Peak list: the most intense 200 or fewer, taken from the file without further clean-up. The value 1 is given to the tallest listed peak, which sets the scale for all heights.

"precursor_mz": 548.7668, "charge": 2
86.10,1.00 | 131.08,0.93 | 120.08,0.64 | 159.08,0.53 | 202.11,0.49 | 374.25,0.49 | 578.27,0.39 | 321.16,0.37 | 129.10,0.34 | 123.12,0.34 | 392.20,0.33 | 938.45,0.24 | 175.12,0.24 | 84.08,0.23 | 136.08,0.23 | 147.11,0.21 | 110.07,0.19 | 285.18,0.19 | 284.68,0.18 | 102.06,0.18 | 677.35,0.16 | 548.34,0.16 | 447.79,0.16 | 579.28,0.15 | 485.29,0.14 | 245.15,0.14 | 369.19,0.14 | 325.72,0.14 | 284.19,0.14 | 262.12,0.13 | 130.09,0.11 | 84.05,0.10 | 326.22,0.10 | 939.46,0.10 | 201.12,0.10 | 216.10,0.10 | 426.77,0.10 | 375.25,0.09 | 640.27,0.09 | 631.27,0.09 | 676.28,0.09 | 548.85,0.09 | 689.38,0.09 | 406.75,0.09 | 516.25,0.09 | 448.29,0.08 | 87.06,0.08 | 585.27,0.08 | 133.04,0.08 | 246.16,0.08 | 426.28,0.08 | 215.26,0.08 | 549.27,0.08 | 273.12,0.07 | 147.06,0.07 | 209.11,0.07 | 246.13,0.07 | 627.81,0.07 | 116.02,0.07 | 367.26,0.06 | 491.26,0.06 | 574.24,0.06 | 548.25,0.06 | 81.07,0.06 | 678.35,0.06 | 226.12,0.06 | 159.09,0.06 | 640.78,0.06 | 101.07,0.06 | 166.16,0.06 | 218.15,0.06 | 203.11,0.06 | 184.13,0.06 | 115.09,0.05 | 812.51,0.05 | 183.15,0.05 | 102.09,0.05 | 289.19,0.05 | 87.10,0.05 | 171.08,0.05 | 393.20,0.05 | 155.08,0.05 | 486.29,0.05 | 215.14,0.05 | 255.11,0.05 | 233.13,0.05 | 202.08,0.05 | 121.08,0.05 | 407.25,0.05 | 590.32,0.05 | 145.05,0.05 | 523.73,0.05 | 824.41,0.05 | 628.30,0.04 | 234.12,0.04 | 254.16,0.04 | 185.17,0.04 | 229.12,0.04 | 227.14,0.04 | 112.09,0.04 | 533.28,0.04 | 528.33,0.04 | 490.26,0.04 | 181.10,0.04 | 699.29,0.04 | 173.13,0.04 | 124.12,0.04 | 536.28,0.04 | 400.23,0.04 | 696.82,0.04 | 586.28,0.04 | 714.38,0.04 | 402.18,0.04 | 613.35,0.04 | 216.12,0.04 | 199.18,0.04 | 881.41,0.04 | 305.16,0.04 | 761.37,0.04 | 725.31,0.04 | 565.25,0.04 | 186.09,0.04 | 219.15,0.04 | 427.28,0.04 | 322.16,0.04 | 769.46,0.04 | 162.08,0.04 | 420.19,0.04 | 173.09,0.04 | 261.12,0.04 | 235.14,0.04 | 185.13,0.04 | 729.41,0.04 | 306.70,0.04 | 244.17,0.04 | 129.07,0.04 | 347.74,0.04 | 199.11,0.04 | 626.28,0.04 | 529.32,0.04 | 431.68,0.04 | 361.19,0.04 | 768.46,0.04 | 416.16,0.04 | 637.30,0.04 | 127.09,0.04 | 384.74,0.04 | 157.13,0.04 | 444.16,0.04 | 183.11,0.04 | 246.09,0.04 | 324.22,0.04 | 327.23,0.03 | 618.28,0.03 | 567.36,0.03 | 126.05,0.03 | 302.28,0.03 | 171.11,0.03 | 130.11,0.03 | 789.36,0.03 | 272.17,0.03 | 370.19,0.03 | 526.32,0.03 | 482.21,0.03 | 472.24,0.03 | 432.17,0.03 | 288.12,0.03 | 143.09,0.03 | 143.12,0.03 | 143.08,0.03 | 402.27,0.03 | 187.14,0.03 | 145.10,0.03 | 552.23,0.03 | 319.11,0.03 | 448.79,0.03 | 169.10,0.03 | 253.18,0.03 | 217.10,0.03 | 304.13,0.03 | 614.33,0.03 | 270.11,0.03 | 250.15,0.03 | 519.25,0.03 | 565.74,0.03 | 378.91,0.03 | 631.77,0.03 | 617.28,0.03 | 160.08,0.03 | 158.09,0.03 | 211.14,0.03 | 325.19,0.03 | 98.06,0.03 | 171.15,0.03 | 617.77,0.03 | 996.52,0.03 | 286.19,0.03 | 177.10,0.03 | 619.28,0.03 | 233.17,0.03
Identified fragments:
| m/z | ion |
|---|---|
| 84.08 | imm K-NH3 |
| 120.08 | imm F |
| 121.08 | imm F+i |
| 129.10 | y1-H2O |
| 130.09 | y1-NH3 |
| 130.11 | y1-H2O+i |
| 131.08 | a2 |
| 147.11 | y1 |
| 159.08 | b2 |
| 159.09 | imm W |
| 160.08 | b2+i |
| 186.09 | internal-AGG |
| 216.10 | b3 |
| 217.10 | b3+i |
| 255.11 | b4-H2O |
| 262.12 | internal-GGF |
| 273.12 | b4 |
| 304.13 | y2-NH3 |
| 321.16 | y2 |
| 322.16 | y2+i |
| 361.19 | internal-GGFV |
| 392.20 | y3 |
| 393.20 | y3+i |
| 402.18 | b5-H2O |
| 420.19 | b5 |
| 491.26 | a6 |
| 519.25 | b6 |
| 578.27 | y4 |
| 579.28 | y4+i |
| 677.35 | y5 |
| 678.35 | y5+i |
| 824.41 | y6 |
| 938.45 | y8 |
| 939.46 | y8+i |
Call: SAGGFVWAC[+71.0371]K (prob. 75%) / something else (prob. 25%)
Measured neutral mass: 1095.519 Da

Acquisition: Organism: Ectocarpus siliculosus. Sample conditions: strain: Ec32; material: histones from isolated nuclei; extract: acid-extracted histones, SDS-PAGE gel band, protease digest. Protein digestion was performed with trypsin. Spectra were acquired by HCD fragmentation; the instrument was Q Exactive HF-X.